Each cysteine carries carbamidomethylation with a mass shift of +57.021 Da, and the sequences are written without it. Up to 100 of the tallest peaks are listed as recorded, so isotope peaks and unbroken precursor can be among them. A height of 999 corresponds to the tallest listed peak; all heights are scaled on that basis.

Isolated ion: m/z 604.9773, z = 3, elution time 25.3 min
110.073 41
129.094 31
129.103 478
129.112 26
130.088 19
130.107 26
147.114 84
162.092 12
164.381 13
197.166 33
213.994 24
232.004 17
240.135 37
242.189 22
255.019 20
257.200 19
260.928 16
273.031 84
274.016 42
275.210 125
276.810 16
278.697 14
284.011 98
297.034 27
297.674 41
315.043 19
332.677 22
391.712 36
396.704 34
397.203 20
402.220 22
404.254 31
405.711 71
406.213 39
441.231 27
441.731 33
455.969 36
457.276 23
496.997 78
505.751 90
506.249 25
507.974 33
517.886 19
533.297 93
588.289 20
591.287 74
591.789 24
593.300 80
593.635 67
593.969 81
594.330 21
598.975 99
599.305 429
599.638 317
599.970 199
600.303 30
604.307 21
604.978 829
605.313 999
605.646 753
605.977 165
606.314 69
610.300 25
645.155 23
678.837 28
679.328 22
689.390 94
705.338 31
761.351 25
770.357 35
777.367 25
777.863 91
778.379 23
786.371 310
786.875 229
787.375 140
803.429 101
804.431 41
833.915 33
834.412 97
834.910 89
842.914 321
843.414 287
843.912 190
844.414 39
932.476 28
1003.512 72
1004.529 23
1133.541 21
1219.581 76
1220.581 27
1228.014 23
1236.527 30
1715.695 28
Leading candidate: KLGSAHSEAENGVEEKK (confident)
Modified residues: none
Cleavages seen: 13 of 16
Source protein: GRAM domain-containing protein 2B (GRAMD2B, Q96HH9)
Location: 23-39
Precursor neutral mass: 1811.910 Da
Stretches of unproven order: G3-A5, S7-E8
Annotation:
m/z 147.114: y1+
m/z 275.210: y2+
m/z 404.254: y3+
m/z 533.297: y4+
m/z 689.390: y6+
m/z 803.429: y7+
m/z 402.220: y7++
m/z 932.476: y8+
m/z 1003.512: y9+
m/z 1219.581: y11+
m/z 610.300: y11++
m/z 678.837: y12++
m/z 786.371: y15++
m/z 842.914: y16++
m/z 242.189: b2+
m/z 457.276: b5+
m/z 594.330: b6+
m/z 297.674: b6++
m/z 405.711: b8++
m/z 441.231: b9++
m/z 505.751: b10++
m/z 591.287: b12++
m/z 705.338: b14++
m/z 833.915: b16++
m/z 129.103: y1-H2O+
m/z 130.088: y1-NH3+
m/z 257.200: y2-H2O+
m/z 777.367: y15-H2O++
m/z 777.863: y15-NH3++
m/z 834.412: y16-NH3++
m/z 332.677: b7-NH3++
m/z 396.704: b8-H2O++
m/z 761.351: b15-NH3++
m/z 598.975: parent-H2O+++
m/z 599.305: parent-NH3+++
m/z 604.978: parent+++
m/z 110.073: imm H
m/z 130.107: y1-H2O+ 13C
m/z 397.203: b8-H2O++ 13C
m/z 406.213: b8++ 13C
m/z 506.249: b10++ 13C
m/z 591.789: b12++ 13C
m/z 599.638: parent-NH3+++ 13C
m/z 599.970: parent-NH3+++ 13C2
m/z 600.303: parent-NH3+++ 13C3
m/z 605.313: parent+++ 13C
m/z 605.646: parent+++ 13C2
m/z 605.977: parent+++ 13C3
m/z 786.875: y15++ 13C
m/z 787.375: y15++ 13C2
m/z 804.431: y7+ 13C
m/z 834.910: y16-NH3++ 13C
m/z 843.414: y16++ 13C
m/z 843.912: y16++ 13C2
m/z 844.414: y16++ 13C3
m/z 1220.581: y11+ 13C

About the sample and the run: The origin of the sample is Homo sapiens. Dissociation method: HCD.